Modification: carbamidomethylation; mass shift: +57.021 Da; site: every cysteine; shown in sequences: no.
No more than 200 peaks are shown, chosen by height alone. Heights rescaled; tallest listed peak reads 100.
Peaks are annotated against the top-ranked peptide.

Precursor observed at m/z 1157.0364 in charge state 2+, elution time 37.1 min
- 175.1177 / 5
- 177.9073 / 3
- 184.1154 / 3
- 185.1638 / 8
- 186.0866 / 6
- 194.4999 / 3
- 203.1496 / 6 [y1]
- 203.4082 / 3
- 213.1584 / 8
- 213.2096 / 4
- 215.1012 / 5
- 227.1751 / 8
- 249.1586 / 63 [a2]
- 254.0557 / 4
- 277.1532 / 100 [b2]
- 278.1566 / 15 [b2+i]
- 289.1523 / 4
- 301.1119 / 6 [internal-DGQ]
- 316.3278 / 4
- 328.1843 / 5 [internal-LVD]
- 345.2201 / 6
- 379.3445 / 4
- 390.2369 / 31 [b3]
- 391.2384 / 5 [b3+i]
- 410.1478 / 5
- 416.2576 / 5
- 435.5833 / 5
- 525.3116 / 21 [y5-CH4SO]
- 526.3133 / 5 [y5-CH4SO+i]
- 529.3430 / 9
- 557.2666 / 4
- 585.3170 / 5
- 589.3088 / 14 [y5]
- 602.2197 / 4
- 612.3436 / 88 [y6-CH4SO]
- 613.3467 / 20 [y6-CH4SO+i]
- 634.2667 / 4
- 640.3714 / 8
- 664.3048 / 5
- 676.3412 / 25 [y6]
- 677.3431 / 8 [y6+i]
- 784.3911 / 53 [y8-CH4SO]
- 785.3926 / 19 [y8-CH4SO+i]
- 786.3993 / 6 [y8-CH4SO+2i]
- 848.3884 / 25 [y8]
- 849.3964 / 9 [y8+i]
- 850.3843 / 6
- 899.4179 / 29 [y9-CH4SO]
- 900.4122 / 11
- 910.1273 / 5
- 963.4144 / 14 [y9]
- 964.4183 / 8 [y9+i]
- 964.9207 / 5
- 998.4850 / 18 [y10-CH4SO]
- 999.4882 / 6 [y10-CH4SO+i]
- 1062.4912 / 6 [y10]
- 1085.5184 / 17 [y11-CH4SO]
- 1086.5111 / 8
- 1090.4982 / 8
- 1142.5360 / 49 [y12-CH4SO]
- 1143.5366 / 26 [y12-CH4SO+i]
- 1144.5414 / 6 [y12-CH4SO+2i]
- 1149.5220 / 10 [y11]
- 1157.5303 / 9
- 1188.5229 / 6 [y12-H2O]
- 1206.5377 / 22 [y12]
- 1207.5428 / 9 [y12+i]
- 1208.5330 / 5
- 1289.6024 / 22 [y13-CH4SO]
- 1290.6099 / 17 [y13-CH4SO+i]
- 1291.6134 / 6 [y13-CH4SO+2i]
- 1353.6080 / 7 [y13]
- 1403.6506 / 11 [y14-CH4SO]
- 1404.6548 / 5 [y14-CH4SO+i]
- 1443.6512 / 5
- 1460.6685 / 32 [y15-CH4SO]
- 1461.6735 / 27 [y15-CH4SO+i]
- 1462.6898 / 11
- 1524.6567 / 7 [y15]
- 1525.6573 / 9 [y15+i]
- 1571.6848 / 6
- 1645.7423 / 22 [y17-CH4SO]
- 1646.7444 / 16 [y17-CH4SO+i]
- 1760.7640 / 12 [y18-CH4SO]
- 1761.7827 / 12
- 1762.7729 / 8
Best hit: YLLVDGQGNFGSVDGDSPAAM(ox)R(me2)
Probability correct: 85%
Close rivals: none of these 15%
Bonds covered: 12 of 21
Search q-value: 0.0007
Protein match: DNA gyrase subunit A (gyrA, A5FGR8)
Location: 99-120
Organism: Flavobacterium johnsoniae
Neutral mass: 2312.058 Da

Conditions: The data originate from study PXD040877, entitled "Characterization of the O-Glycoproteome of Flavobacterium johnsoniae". The sample analysed here came from Flavobacterium johnsoniae UW101. Recorded for this sample: strain: UW101; material: soluble fraction; extract: SDS-PAGE gel bands, trypsin digest. Protease used: trypsin. The peptides were measured on Orbitrap Fusion Lumos.